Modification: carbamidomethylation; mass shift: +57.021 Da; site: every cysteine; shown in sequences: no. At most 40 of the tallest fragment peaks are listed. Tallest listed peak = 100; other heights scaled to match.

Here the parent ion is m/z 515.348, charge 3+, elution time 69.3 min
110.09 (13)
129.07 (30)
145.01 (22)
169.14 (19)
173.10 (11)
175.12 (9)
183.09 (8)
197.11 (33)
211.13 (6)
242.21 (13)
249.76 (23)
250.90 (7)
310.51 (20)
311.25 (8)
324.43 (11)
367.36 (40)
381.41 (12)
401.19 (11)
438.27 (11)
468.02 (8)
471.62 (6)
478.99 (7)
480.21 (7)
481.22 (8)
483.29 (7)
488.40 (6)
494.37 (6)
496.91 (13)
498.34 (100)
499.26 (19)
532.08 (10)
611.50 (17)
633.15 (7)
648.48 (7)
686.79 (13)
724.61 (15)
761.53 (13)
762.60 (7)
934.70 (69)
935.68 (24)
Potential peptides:
1. ATPVIKPIILPLLR (99%)
Formula: C75H134N18O16 | Calculated mass: 1543.0225 Da | Share of listed intensity explained: 55% | Bond coverage: 8 of 13 | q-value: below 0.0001 | Protein match: Cardiac-enriched FHL2-interacting protein (CEFIP, D3Z1D3) | Protein positions: 860-873 | Organism: Mus musculus | Observed mass: 1543.022 Da
Matched peaks:
145.01  a2 or y2^2
173.10  b2
175.12  y1
242.21  a3
249.76  y4^2
401.19  y3
468.02  y8^2
481.22  y4-NH3
498.34  y4
499.26  y4 isotope
532.08  y9^2
611.50  y5
686.79  y12^2
724.61  y6
934.70  y8
935.68  y8 isotope

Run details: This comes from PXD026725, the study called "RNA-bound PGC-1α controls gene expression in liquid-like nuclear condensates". This one is from Mus musculus. The peptides come from proteins digested with trypsin. MS2 resolution: low (0.5 m/z tolerance).